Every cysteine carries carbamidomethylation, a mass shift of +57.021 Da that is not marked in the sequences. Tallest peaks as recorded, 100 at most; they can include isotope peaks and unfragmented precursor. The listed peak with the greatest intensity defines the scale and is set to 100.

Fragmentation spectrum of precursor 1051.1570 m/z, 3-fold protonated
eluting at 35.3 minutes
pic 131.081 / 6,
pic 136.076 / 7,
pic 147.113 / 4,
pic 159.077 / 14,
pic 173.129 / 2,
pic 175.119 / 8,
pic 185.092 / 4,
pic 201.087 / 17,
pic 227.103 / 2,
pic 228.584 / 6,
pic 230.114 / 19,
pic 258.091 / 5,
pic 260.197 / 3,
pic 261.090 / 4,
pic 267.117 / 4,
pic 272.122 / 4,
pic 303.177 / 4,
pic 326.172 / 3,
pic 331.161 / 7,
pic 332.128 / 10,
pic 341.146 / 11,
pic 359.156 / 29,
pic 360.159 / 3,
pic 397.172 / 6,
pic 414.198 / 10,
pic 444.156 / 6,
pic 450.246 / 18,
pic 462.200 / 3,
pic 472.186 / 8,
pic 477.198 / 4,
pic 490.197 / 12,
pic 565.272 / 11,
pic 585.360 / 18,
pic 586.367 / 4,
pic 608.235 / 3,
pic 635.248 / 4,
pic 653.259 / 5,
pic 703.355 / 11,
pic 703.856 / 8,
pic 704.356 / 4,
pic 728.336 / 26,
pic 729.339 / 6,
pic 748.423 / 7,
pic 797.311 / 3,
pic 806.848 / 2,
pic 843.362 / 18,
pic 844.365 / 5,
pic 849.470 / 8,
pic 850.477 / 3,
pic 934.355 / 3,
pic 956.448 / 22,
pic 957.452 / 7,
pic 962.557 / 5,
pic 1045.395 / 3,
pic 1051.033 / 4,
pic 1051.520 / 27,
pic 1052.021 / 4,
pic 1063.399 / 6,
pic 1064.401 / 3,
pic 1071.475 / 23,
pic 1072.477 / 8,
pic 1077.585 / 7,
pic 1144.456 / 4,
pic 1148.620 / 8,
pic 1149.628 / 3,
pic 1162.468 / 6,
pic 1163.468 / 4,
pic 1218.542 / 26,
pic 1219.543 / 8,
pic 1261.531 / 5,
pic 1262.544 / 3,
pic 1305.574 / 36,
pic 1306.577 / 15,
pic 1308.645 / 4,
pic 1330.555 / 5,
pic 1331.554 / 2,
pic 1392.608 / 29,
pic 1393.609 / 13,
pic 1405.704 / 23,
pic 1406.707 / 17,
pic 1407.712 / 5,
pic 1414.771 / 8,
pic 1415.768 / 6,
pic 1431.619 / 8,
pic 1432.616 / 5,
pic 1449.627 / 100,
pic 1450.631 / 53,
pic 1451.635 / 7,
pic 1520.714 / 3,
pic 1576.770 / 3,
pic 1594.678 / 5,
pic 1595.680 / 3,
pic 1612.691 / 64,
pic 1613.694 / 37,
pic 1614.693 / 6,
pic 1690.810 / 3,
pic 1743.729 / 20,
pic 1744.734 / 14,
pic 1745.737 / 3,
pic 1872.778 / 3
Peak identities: 131.081 -> a2; 136.076 -> Imm-Y; 147.113 -> y1; 159.077 -> b2; 260.197 -> y2; 326.172 -> internal PEV; 444.156 -> internal PCAD; 585.360 -> y5; 586.367 -> y5 13C; 703.355 -> y12 2+; 703.856 -> y12 2+ 13C; 704.356 -> y12 2+ 13C2; 748.423 -> y6; 849.470 -> y7; 850.477 -> y7 13C; 934.355 -> b10; 962.557 -> y8; 1045.395 -> b11-H2O; 1063.399 -> b11; 1064.401 -> b11 13C; 1077.585 -> y9; 1144.456 -> b12-H2O; 1148.620 -> y10; 1149.628 -> y10 13C; 1162.468 -> b12; 1163.468 -> b12 13C; 1261.531 -> b13; 1262.544 -> b13 13C; 1308.645 -> y11; 1330.555 -> b14-H2O; 1331.554 -> b14-H2O 13C; 1405.704 -> y12; 1406.707 -> y12 13C; 1407.712 -> y12 13C2; 1576.770 -> y14; 1690.810 -> y15
Putative peptide: ASGSGLCEGDEVVSINGNPCADLTYPEVIK
Confidence: 0.99
Modifications: only the fixed ones; Molecular formula: C132H211N35O50S2; Matched intensity: 21%; Backbone bonds with an ion: 17 of 29; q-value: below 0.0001; Protein match: Synaptopodin-2 (SYNPO2, Q9UMS6); Residues: 42-71; Species: Homo sapiens; Residues the ladder does not order: A1-S2, G3-D10, S14-I15, G17-N18, P26-V28
Looks chimeric with: SAAEMYGSSFDLDYDFQR [z=2] - 175.119 -> y1; 230.114 -> b3; 303.177 -> y2; 359.156 -> b4; 450.246 -> y3; 490.197 -> b5; 565.272 -> y4; 653.259 -> b6; 728.336 -> y5; 797.311 -> b8; 843.362 -> y6; 956.448 -> y7; 1071.475 -> y8; 1218.542 -> y9; 1305.574 -> y10; 1392.608 -> y11; 1449.627 -> y12; 1612.691 -> y13; 1743.729 -> y14; 1872.778 -> y15

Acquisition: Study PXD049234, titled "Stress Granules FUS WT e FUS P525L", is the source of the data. Sample source (organism): Homo sapiens. Experimental condition: material: stress granule immunoprecipitate; genotype: FUS P525L; treatment: anti-GFP pull-down (GFP-G3BP1); stress: sodium arsenite 0.5 mM. Proteins were subjected to digestion with trypsin. The peptide ions were fragmented by HCD; the mass spectrometer was Orbitrap Exploris 480.